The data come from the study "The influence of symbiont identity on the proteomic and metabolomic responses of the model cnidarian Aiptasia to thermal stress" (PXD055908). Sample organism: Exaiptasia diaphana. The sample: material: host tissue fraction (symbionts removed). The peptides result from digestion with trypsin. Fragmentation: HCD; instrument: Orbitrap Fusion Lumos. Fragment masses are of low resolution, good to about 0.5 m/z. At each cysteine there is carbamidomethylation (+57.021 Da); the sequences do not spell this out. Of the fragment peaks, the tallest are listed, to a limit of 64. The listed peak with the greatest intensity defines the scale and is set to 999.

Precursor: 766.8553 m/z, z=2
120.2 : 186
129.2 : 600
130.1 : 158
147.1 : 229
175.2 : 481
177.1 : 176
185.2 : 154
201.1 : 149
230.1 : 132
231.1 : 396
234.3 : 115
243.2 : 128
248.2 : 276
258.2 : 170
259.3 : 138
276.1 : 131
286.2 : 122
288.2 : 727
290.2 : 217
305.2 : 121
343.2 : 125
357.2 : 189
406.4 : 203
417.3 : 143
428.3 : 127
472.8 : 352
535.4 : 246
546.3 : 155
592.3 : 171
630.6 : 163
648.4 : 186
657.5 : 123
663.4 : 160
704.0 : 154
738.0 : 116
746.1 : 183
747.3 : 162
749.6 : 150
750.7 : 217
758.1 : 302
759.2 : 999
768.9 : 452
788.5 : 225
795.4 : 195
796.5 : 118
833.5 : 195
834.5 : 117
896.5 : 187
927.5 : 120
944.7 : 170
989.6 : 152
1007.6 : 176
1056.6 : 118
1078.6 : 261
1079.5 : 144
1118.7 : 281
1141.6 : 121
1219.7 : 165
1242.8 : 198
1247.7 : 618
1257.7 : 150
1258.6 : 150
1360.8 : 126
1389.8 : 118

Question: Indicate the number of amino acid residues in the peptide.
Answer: It has 13 residues.

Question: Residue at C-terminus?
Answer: K = lysine.

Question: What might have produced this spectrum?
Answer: QFSNCTFLETSAK 99%

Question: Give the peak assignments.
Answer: 120.2 (Imm-F), 129.2 (y1-H2O+), 147.1 (y1+), 201.1 (y2-NH3+), 248.2 (a2+), 258.2 (b2-H2O+), 276.1 (b2+), 288.2 (y3-NH3+), 305.2 (y3+), 406.4 (y4+), 535.4 (y5+), 648.4 (y6+), 758.1 (p-H2O++), 795.4 (y7+), 796.5 (y7+ isotope), 896.5 (y8+), 1056.6 (y9+), 1257.7 (y11+)

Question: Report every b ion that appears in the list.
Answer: b2.

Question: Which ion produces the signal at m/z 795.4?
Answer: m/z 795.4 = y7+; the last 7 residues (FLETSAK), charge 1+.

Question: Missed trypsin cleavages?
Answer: Missed cleavages: none.

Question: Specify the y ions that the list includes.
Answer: y1, y3, y4, y5, y6, y7, y8, y9 and y11.